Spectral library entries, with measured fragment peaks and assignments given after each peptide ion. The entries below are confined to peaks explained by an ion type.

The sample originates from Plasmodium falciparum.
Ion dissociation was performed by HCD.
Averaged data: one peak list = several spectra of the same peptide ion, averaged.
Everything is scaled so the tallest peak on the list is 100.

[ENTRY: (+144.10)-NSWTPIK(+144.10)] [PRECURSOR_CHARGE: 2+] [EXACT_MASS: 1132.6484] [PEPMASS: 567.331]
 ProductMz  Abundance        ion
   145.109         21 cleaved tag
   259.151          6         b1
   274.187          5     y1-NH3
   291.215        100         y1
   404.299         25         y2
   501.352         87         y3
   504.264         12         a3
   514.252          5     b3-H2O
   532.262          6         b3
   558.324         18 precursor-H2O++
   602.399         30         y4
   615.299         19     b4-H2O
   788.479          4         y5
   843.447          4         b6
   875.510          9         y6
//
Match confidence: very strong, 99%

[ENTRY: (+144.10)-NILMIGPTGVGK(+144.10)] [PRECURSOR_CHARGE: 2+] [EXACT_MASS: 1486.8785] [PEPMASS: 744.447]
 ProductMz  Abundance        ion
   145.109         32 cleaved tag
   231.157          6         a1
   259.152         45         b1
   291.215         40         y1
   344.241         15         a2
   348.236         68         y2
   372.236         56         b2
   447.305         16         y3
   457.326         33         a3
   485.320         91         b3
   504.326         37         y4
   587.367          3     y5-H2O
   588.364         16         a4
   605.371         12         y5
   616.361         82         b4
   684.416          6     y6-H2O
   702.427         55         y6
   729.445         11         b5
   741.438          6     y7-H2O
   759.448        100         y7
   786.468          8         b6
   872.532         31         y8
  1003.575         16         y9
  1116.655          4        y10
//
Match confidence: very strong, 99%

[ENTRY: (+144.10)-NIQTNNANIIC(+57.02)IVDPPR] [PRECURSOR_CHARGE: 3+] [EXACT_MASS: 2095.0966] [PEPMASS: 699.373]
 ProductMz  Abundance        ion
   133.044          4 immonium C(cam)
   145.109         17 cleaved tag
   175.120         23         y1
   259.154         13         b1
   351.216          5     y3-H2O
   352.199          6     y3-NH3
   369.226        100         y3
   372.238         10         b2
   500.298         15         b3
   583.327          6         y5
   601.348          4         b4
   696.410          5         y6
   715.386          9         b5
   829.433          7         b6
   856.439         11         y7
   969.522          7         y8
   997.490          4     b8-NH3
  1014.515         11         b8
//
Match confidence: very strong, 99%